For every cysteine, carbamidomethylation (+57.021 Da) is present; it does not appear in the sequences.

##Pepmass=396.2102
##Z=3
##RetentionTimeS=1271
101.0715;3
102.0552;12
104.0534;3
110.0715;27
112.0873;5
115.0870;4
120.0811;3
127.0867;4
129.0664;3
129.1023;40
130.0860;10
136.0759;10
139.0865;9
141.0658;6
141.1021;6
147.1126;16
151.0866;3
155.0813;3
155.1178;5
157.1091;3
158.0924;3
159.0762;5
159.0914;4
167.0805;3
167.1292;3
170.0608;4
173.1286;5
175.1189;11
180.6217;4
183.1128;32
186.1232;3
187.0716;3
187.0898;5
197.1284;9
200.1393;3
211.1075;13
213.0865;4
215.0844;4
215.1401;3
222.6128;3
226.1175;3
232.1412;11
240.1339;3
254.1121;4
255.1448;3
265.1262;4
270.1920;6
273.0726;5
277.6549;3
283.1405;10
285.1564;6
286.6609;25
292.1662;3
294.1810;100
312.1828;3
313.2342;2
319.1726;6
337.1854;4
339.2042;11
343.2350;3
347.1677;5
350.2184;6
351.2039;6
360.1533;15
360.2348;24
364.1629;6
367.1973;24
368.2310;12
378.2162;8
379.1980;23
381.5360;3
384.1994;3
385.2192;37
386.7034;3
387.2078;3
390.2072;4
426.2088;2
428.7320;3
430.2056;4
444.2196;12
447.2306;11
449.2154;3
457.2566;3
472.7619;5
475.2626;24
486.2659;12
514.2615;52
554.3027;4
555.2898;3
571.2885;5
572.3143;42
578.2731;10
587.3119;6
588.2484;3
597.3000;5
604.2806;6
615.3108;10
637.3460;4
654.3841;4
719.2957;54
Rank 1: RLDETPDGRK
ID confidence: 0.99
PTMs: none
Error: -1.2 ppm
Backbone bonds with an ion: 7 of 9
Precursor neutral mass: 1185.609 Da
Identified fragments:
m/z 147.1126: y1
m/z 360.2348: y3
m/z 180.6217: y3++
m/z 475.2626: y4
m/z 572.3143: y5
m/z 286.6609: y5++
m/z 337.1854: y6++
m/z 270.1920: b2
m/z 385.2192: b3
m/z 514.2615: b4
m/z 615.3108: b5
m/z 129.1023: y1-H2O
m/z 130.0860: y1-NH3
m/z 554.3027: y5-H2O
m/z 555.2898: y5-NH3
m/z 277.6549: y5-H2O++
m/z 127.0867: b2-NH3++
m/z 597.3000: b5-H2O
m/z 486.2659: a4
m/z 587.3119: a5
m/z 390.2072: parent-H2O+++
m/z 426.2088: internal PDGR
m/z 102.0552: immonium E
m/z 112.0873: immonium R-NH3

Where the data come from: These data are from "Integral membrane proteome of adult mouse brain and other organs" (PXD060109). Species of origin: Mus musculus. Recorded for this sample: genotype: wild type; material: heart; extract: integral membrane fraction (carbonate-extracted); time: adult. Proteins were cut into peptides with trypsin.